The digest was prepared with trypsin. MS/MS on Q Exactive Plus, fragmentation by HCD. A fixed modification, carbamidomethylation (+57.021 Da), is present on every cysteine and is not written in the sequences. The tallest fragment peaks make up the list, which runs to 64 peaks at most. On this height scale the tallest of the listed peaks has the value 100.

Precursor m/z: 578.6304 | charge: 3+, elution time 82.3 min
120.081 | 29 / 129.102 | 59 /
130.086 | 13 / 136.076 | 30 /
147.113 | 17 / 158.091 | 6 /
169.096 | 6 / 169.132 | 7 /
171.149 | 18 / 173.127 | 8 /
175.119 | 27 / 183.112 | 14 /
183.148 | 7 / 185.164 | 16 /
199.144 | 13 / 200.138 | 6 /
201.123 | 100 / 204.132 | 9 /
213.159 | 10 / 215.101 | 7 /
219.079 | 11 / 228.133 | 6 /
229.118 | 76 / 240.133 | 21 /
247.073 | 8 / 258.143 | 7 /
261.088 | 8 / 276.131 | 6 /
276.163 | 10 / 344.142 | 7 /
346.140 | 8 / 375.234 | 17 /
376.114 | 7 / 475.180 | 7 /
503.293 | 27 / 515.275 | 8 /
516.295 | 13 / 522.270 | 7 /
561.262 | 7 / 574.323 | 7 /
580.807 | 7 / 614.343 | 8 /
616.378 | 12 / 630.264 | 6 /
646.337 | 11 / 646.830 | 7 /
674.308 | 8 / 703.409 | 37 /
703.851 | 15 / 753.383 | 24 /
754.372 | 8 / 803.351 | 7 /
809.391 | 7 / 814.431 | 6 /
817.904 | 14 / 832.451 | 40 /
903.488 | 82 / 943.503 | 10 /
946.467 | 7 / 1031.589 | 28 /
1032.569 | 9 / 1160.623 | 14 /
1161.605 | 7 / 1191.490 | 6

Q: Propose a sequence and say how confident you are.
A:
1. VEVDMEKAESLQVTR (confidence 99%)

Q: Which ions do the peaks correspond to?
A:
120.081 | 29 unknown / 129.102 | 59 unknown /
130.086 | 13 unknown / 136.076 | 30 unknown /
147.113 | 17 unknown / 158.091 | 6 y1-NH3 /
169.096 | 6 unknown / 169.132 | 7 unknown /
171.149 | 18 unknown / 173.127 | 8 unknown /
175.119 | 27 y1 / 183.112 | 14 unknown /
183.148 | 7 unknown / 185.164 | 16 unknown /
199.144 | 13 unknown / 200.138 | 6 int KA /
201.123 | 100 a2 / 204.132 | 9 unknown /
213.159 | 10 unknown / 215.101 | 7 int VD /
219.079 | 11 int DM-CO / 228.133 | 6 int QV /
229.118 | 76 b2 / 240.133 | 21 int EK-H2O /
247.073 | 8 int DM / 258.143 | 7 int EK /
261.088 | 8 int ME / 276.131 | 6 unknown /
276.163 | 10 y2 / 344.142 | 7 int EVD /
346.140 | 8 int VDM / 375.234 | 17 y3 /
376.114 | 7 int DME / 475.180 | 7 unknown /
503.293 | 27 y4 / 515.275 | 8 unknown /
516.295 | 13 y9++ / 522.270 | 7 unknown /
561.262 | 7 unknown / 574.323 | 7 unknown /
580.807 | 7 unknown / 614.343 | 8 unknown /
616.378 | 12 y5 / 630.264 | 6 unknown /
646.337 | 11 y11++ / 646.830 | 7 unknown /
674.308 | 8 unknown / 703.409 | 37 y6 /
703.851 | 15 y12++ / 753.383 | 24 y13++ /
754.372 | 8 unknown / 803.351 | 7 unknown /
809.391 | 7 y14-NH3++ / 814.431 | 6 unknown /
817.904 | 14 y14++ / 832.451 | 40 y7 /
903.488 | 82 y8 / 943.503 | 10 unknown /
946.467 | 7 unknown / 1031.589 | 28 y9 /
1032.569 | 9 unknown / 1160.623 | 14 y10 /
1161.605 | 7 unknown / 1191.490 | 6 unknown

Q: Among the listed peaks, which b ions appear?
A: b2.

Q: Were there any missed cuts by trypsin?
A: 1, after K7.

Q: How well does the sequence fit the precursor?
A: The m/z calculates to 578.6295, so the error is +1.6 ppm.